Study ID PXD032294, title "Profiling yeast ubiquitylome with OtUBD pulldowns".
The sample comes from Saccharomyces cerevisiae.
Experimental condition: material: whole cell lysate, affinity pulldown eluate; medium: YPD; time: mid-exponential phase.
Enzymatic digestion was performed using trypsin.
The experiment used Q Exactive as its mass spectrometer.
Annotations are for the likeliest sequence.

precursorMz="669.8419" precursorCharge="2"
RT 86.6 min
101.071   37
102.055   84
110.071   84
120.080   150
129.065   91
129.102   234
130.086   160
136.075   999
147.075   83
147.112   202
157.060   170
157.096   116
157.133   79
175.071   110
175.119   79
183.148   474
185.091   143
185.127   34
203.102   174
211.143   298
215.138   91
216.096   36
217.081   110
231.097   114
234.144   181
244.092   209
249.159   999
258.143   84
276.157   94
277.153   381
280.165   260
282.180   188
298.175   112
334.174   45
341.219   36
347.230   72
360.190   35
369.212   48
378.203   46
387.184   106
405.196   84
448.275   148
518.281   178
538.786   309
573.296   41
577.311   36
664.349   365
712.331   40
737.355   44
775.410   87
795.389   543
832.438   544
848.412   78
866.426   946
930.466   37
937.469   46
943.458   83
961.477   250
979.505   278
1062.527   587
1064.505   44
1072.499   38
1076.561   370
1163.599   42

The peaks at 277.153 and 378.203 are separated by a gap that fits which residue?
Subtraction gives 101.050, which matches the residue mass of threonine (T) (101.048).

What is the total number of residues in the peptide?
12 amino acid residues.

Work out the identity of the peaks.
102.055  Imm-E
129.102  y1-H2O+
130.086  y1-NH3+
136.075  Imm-Y
147.112  y1+
203.102  internal TE-CO
215.138  internal LT
231.097  internal TE
244.092  internal EGG
249.159  a2+
258.143  y2-H2O+
276.157  y2+
277.153  b2+
360.190  b3-H2O+
378.203  b3+
387.184  y3-H2O+
405.196  y3+
518.281  y4+
775.410  y7+
832.438  y8+
961.477  y9+
1062.527  y10+

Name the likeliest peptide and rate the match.
YLTEGGSILEEK (prob. 0.99)

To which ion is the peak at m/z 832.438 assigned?
Ion y8+ is the peak at m/z 832.438: the last 8 residues (GGSILEEK), charge 1+.